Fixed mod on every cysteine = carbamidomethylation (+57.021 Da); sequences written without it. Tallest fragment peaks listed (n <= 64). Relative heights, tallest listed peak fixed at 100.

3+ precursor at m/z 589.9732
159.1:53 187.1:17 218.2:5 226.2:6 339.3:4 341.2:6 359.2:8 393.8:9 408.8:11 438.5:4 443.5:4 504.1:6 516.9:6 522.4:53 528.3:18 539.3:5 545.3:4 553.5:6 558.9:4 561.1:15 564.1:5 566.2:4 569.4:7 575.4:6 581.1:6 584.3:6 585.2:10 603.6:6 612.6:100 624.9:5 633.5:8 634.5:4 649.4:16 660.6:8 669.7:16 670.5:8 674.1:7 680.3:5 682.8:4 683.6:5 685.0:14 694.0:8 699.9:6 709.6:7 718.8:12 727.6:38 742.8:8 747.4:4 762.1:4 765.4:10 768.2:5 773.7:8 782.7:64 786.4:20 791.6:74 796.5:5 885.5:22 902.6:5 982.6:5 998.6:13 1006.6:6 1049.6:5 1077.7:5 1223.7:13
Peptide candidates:
1) SVQDDPKIVHSMNVAK, high, 99%
PTMs: none
Formula: C75H126N22O25S
Theoretical neutral mass: 1766.8985 Da
Share of listed intensity explained: 61%
Protein: Nebulin isoform X1 (NEB, A0ABM5F1Q5)
Taxon: Pogona vitticeps
Precursor neutral mass: 1766.898 Da
Order not fixed by the main ion series: S11-V14, A15-K16
Interpreted peaks:
218.2 → y2
649.4 → y6
786.4 → y7
393.8 → y7^2+
885.5 → y8
443.5 → y8^2+
998.6 → y9
564.1 → y10^2+
1223.7 → y11
612.6 → y11^2+
408.8 → y11^3+
727.6 → y13^2+
791.6 → y14^2+
561.1 → y15^3+
187.1 → b2
982.6 → b9
782.7 → y14-H2O^2+
159.1 → a2
528.3 → b5-NH3 or y14^3+
669.7 → b12^2+ or y12^2+

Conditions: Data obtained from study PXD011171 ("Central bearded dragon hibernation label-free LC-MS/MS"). Biological source: Pogona vitticeps. The sample was digested using trypsin. Spectra from Orbitrap Fusion Lumos. Fragment tolerance: 0.5 m/z.